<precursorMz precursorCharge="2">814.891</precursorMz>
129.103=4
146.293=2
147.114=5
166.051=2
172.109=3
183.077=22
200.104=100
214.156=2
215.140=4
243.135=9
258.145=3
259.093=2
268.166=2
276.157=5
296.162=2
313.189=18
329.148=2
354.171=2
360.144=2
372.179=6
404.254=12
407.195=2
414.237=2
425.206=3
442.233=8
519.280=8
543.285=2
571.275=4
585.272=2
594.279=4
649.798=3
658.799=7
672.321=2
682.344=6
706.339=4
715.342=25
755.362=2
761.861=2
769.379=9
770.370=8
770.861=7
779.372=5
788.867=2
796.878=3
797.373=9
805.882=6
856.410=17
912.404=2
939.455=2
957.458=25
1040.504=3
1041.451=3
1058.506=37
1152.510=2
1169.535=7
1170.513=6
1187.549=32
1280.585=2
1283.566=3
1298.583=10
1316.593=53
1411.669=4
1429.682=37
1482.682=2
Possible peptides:
#1 AQIEETTSSYDKEK (99%)
Mods: none | Formula: C68H109N17O29 | Bonds covered: 13 of 13 | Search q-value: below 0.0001 | Precursor neutral mass: 1627.767 Da | Stretches of unproven order: none
Assigned peaks: 129.103 y1-H2O, 147.114 y1, 172.109 a2, 183.077 b2-NH3, 200.104 b2, 215.140 int. IE-CO, 243.135 int. IE, 258.145 y2-H2O, 259.093 int. EE, 276.157 y2, 296.162 b3-NH3, 313.189 b3, 354.171 int. IEE-H2O, 360.144 int. EET, 372.179 int. IEE, 404.254 y3, 407.195 int. YDK, 414.237 a4, 425.206 b4-NH3, 442.233 b4, 519.280 y4, 571.275 b5, 585.272 y10-H2O²⁺, 594.279 y10²⁺, 649.798 y11-H2O²⁺, 658.799 y11²⁺, 672.321 b6, 682.344 y5, 706.339 y12-H2O²⁺, 715.342 y12²⁺, 755.362 b7-H2O, 769.379 y6, 770.370 y13-H2O²⁺, 770.861 y13-NH3²⁺, 779.372 y13²⁺, 805.882 prec-H2O²⁺, 856.410 y7, 939.455 y8-H2O, 957.458 y8, 1040.504 y9-H2O, 1058.506 y9, 1169.535 y10-H2O, 1170.513 y10-NH3, 1187.549 y10, 1298.583 y11-H2O, 1316.593 y11, 1411.669 y12-H2O, 1429.682 y12

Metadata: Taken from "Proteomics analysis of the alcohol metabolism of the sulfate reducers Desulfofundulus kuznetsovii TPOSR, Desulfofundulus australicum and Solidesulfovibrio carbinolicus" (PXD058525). Recorded for this sample: material: cells; genotype: wild type; treatment: electron donor: ethanol; dose: 20 mM; medium: sulfate basal medium with cobalt and vitamin B12; time: mid-exponential phase. Protease used: trypsin. Spectra were recorded on Orbitrap Exploris 480 using HCD fragmentation.